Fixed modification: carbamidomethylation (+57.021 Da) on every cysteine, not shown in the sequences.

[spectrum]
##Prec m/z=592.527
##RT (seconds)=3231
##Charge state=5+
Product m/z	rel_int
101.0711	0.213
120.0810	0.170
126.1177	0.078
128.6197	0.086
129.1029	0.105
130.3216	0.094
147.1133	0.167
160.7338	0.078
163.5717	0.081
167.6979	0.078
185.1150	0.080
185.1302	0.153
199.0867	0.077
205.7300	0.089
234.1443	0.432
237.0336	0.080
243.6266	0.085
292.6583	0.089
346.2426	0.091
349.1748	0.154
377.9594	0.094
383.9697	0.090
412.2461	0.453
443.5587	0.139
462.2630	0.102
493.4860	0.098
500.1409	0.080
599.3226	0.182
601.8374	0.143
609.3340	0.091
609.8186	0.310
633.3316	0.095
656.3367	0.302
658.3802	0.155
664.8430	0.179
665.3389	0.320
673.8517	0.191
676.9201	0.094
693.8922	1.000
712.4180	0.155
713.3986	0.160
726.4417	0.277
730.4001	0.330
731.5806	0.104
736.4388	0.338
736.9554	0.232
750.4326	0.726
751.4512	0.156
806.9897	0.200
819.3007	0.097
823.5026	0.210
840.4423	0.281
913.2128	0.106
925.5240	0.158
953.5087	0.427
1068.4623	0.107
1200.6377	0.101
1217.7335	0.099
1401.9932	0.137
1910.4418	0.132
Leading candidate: ALVGKDLLGRFTDLIQSGSFQLHLDSK, very likely
Chemical formula: C133H216N36O40
Monoisotopic mass: 2957.5975 Da
Source protein: Thyroglobulin (TG, P01266)
What each peak is: 147.11 y1 +K | 234.14 y2 +S | 349.17 y3 +D | 462.26 y4 +L | 599.32 y5 +H | 712.42 y6 +L | 840.44 y7 +Q | 609.82 y11^2 | 673.85 y12^2 +Q | 730.40 y13^2 +I | 925.52 y25^3 | 185.13 b2 +AL | 693.89 b13^2 | 750.43 b14^2 +L | 806.99 b15^2 +I | 129.10 y1-18 | 664.84 y12-18^2 | 665.34 y12-17^2 | 101.07 Imm-Q | 120.08 Imm-F

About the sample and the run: The sample was sourced from Homo sapiens. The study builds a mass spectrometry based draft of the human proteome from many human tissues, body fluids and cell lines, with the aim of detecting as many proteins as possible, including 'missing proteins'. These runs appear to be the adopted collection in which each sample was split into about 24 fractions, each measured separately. Digestion enzyme: trypsin. Fragmentation | HCD.